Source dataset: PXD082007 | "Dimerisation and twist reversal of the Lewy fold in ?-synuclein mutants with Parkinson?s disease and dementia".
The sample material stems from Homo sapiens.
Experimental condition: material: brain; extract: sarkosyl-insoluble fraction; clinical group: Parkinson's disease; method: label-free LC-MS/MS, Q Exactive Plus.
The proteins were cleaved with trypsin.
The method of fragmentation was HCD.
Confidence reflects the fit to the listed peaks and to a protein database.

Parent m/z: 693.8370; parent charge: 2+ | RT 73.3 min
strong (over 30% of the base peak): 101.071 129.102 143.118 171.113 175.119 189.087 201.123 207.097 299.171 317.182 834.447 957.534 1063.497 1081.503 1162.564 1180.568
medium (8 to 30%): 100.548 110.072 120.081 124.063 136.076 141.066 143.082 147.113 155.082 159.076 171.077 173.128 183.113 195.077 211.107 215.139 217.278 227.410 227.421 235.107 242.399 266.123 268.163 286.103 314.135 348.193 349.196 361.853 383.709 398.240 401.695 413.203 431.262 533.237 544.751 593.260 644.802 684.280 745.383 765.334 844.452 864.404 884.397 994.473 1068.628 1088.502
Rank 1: GLQVVEHAC[+57.0215]SVTS
Assignment confidence: 0.99
PTMs: carbamidomethylation on C9
Chemical formula: C57H95N17O21S
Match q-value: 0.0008
Protein match: Methylmalonate-semialdehyde/malonate-semialdehyde dehydrogenase [acylating], mitochondrial (ALDH6A1, Q02252)
Residues: 141-153
Measured neutral mass: 1385.659 Da
Cleavage: one end was not made by the enzyme
Annotation:
207.097: y2
1088.502: y10
544.751: y10(2+)
171.113: b2
299.171: b3
398.240: b4
834.447: b8
994.473: b9
1081.503: b10
1180.568: b11
189.087: y2-H2O
1063.497: b10-H2O
1162.564: b11-H2O
143.118: a2
173.128: int(VT-CO)
183.113: int(VT-H2O)
201.123: int(VT)
101.071: immonium Q
110.072: immonium H